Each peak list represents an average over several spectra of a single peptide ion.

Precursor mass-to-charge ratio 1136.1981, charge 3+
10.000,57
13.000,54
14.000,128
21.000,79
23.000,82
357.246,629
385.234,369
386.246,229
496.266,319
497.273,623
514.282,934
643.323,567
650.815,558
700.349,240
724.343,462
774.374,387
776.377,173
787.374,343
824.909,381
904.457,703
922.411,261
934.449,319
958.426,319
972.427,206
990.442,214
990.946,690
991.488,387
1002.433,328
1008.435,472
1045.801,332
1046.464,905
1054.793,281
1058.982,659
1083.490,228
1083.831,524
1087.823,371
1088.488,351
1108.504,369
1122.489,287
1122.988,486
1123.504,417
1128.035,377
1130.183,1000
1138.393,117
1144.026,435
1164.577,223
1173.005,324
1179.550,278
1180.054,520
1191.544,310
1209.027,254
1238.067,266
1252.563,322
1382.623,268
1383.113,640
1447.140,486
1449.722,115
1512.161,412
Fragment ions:
y4: 497.273
y7 +PFY: 904.457
y8 +S: 991.488
y11 2+ +HTA: 650.815
y12 2+ +F: 724.343
y17 2+: 990.442
y18 2+ +H: 1058.982
y19 2+ +V: 1108.504
y20 2+ +A: 1144.026
y21 2+ +A: 1179.550
y25 2+: 1382.623
y26 2+ +E: 1447.140
y28 3+ +LE: 1045.801
y29 3+ +L: 1083.490
b4: 385.234
b5 +E: 514.282
b6 +E: 643.323
b7 +G: 700.349
b8 +S: 787.374
b9 +F: 934.449
b12 +DAA: 1191.544
b21 2+: 1122.489
b22 2+ +T: 1173.005
a4: 357.246
precursor-H2O 3+: 1130.183
y29 3+ M+1: 1083.831
b21 2+ M+1: 1122.988
b21 2+ M+2: 1123.504
y21 2+ M+1: 1180.054
y25 2+ M+1: 1383.113
Peptide matches:
* ASLLEEGSFDAAVHGC(cam)DTVFHTASPFYHNVK (confidence 99%)
Molecular formula: C152H220N40O48S
Calculated mass: 3405.5724 Da
Explained intensity: 63%
Order not fixed by the main ion series: A1-S2, G15-V19, P25-Y27, H28-K31

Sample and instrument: Material from Zea mays was analysed. Fragmentation type: CID.